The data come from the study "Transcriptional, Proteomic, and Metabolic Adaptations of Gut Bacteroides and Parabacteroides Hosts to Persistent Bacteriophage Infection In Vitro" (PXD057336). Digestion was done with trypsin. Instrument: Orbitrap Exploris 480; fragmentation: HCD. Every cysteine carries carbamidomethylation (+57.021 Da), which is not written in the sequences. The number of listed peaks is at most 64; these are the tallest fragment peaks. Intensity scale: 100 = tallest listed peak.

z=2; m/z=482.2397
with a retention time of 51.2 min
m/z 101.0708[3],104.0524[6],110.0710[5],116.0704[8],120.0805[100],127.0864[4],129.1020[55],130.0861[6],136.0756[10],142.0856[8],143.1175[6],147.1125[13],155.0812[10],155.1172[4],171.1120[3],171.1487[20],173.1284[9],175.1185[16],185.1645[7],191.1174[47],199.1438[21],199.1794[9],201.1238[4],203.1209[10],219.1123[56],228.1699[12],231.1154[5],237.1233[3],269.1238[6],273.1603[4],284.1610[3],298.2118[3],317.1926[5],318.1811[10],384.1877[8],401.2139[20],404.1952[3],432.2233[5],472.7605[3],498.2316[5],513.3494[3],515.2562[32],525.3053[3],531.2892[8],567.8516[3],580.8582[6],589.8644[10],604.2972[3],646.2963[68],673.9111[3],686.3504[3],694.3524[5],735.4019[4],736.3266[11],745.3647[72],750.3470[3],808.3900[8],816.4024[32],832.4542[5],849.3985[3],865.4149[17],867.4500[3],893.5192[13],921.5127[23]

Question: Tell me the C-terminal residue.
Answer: R = arginine.

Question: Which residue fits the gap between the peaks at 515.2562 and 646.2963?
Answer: Taking the difference yields 131.0401, in agreement with methionine (M), residue mass 131.0405.

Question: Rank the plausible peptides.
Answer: FAVMNPER
Confidence: secure

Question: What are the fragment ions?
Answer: 120.0805 = Imm-F; 745.3647 = y6+; 646.2963 = y5+; 219.1123 = b2+; 191.1174 = a2+; 816.4024 = y7+; 515.2562 = y4+; 401.2139 = y3+; 175.1185 = y1+; 318.1811 = b3+; 203.1209 = int VM-CO; 384.1877 = y3-NH3+; 143.1175 = int AV-CO; 104.0524 = Imm-M; 231.1154 = int VM; 498.2316 = y4-NH3+; 171.1120 = int AV